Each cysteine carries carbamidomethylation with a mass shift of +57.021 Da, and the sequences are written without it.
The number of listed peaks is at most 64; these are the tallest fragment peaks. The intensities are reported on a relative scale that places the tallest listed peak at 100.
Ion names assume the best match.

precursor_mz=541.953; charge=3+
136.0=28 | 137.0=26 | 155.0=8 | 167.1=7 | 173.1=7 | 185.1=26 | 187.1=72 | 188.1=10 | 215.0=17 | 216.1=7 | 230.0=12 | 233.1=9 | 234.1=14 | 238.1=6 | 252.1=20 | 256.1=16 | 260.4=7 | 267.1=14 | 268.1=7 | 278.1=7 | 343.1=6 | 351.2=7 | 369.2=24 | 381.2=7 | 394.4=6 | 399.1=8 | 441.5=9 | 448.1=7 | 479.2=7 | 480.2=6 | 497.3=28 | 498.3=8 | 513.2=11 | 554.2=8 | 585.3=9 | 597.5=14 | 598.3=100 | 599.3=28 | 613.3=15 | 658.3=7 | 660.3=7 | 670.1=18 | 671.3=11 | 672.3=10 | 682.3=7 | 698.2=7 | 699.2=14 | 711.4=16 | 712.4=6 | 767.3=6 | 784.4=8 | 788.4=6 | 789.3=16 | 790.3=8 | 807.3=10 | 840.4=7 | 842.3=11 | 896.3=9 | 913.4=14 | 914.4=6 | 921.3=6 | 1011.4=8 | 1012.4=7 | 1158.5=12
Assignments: y1-H2O (167.1), y1 (185.1), a2 (187.1), b2 (215.0), b4++ (234.1), y2-H2O (238.1), y2 (256.1), y3-H2O (351.2), y3 (369.2), y4-H2O (479.2), y4 (497.3), y4 iso1 (498.3), a5 (585.3), y5 (598.3), y5 iso1 (599.3), b5 (613.3), b6 (670.1), y6 or b13-H2O++ (711.4), b7-NH3 (767.3), b7 (784.4), y7 (840.4), b8-NH3 (896.3), b8 (913.4), b8 iso1 (914.4), y9 (1011.4), y9 iso1 (1012.4), y10 (1158.5)
Candidate: DVDK[Label:13C(6)15N(2)]FGNEITQLAR[Label:13C(6)15N(4)]
ID confidence: 99%
Alternative assignments: none close
Formula: C57[13C]12H112N14[15N]6O24
Bonds covered: 11 of 13
Species: Homo sapiens
Measured neutral mass: 1622.837 Da
Order not shown by the fragments: D1-V2, D3-K4

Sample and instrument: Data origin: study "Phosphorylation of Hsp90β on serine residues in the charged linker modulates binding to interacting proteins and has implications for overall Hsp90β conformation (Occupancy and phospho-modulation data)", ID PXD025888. The sample comes from Homo sapiens. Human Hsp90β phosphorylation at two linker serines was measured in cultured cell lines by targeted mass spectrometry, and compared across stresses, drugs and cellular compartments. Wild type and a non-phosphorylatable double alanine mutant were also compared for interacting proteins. The instrument used was Orbitrap Fusion. Fragment tolerance: 0.5 m/z.